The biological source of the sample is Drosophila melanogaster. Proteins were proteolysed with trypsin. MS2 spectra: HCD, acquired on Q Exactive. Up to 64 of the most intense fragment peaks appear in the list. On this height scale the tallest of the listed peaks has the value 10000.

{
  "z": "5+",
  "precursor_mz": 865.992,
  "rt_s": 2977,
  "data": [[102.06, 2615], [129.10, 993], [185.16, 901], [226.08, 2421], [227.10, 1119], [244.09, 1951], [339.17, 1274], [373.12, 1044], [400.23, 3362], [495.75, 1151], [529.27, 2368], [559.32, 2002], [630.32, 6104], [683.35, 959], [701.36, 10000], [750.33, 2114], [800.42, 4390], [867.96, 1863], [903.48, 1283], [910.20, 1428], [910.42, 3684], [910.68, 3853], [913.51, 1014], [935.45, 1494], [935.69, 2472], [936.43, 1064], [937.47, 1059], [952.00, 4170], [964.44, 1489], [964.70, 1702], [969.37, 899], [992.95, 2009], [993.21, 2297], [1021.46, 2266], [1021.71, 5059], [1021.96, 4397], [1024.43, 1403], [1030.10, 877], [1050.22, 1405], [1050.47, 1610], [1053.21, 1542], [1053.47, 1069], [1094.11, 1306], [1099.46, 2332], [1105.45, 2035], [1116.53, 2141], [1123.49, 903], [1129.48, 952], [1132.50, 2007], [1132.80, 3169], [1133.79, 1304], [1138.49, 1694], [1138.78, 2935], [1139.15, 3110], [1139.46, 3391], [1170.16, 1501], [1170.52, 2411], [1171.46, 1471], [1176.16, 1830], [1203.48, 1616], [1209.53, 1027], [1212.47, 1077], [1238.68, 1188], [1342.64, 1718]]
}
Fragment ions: 102.06 [a1] | 226.08 [b2-18] | 227.10 [internal PE] | 244.09 [b2] | 400.23 [y3] | 529.27 [y4] | 630.32 [y5] | 683.35 [y6-18] | 701.36 [y6] | 800.42 [y7] | 867.96 [y16(2+)] | 903.48 [y17(2+)] | 913.51 [y8] | 937.47 [y26(3+)] | 952.00 [y18(2+)] | 1030.10 [b28(3+)] | 1105.45 [b30(3+)] | 1138.49 [b31(3+)] | 1171.46 [b10] | 1176.16 [b32(3+)] | 1203.48 [b21-18(2+)] | 1212.47 [b21(2+)] | 1238.68 [y11]
Suggested sequence: ENDNDTPRNDDDDDRPSPPEEPAAGPRDPEVLVATEQRP
How sure: 90%
Mods: none; Calculated monoisotopic mass: 4324.9341 Da; Intensity explained: 41%; Bonds covered: 14 of 38; From protein: Proteasome subunit alpha type-1 (Prosalpha6, P12881); Location: 241-279; Measured neutral mass: 4324.924 Da; Stretches of unproven order: E1-N2, D3-D10, D14-E21, A24-D28, P29-E30, Q37-P39